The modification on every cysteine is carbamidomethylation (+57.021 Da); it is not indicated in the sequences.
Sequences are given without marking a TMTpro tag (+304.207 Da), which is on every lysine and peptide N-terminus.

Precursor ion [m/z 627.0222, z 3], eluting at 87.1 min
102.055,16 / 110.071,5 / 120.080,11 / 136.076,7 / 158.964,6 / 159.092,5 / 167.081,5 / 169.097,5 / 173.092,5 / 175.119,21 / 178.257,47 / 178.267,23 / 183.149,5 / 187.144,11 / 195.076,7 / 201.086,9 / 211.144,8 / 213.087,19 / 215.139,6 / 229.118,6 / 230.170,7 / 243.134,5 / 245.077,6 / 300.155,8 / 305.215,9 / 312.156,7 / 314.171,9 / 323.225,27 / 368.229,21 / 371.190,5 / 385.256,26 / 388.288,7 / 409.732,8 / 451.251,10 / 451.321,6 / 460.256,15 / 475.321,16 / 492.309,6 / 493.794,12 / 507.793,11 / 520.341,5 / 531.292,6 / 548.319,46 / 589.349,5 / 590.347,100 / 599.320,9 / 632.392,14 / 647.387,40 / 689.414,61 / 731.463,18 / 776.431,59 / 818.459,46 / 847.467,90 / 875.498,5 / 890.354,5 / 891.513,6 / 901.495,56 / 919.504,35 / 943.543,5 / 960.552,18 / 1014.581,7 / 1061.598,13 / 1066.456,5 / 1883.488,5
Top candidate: GIDVETIAEVYPIR
How sure: 99%
Competing matches: none close
Chemical formula: C79[13C]7H140N18[15N]2O26; Calculated mass: 1878.0423 Da; Intensity explained: 69%; Backbone bonds with an ion: 11 of 13; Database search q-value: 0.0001; Protein match: Phosphorylase b kinase regulatory subunit alpha, skeletal muscle isoform (Phka1, P18826); Location: 459-472; Species: Mus musculus; Precursor neutral mass: 1878.045 Da; Residues whose order the peaks leave open: G1-I2, P12-I13
Peak annotations:
ion	m/z
y1	175.119
y3	385.256
y4	548.319
y5	647.387
y6	776.431
y7	847.467
y8	960.552
y9	1061.598
b2	475.321
b3	590.347
b4	689.414
b5	818.459
b6	919.504
y3-NH3	368.229
y4-NH3	531.292
b6-H2O	901.495
b7-H2O	1014.581
a6	891.513
internal AE-CO	173.092
internal PI-CO	183.149
internal TI-CO	187.144
internal AE	201.086
internal PI	211.144
internal TI	215.139
internal ID	229.118
internal AEV	300.155
internal IAE	314.171
Imm-E	102.055
Imm-Y	136.076
whole tag	305.215

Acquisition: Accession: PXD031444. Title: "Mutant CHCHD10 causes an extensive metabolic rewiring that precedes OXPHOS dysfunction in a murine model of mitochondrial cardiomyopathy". Sample origin: Mus musculus. The digestion used trypsin. Data were collected with HCD fragmentation on Orbitrap Fusion Lumos.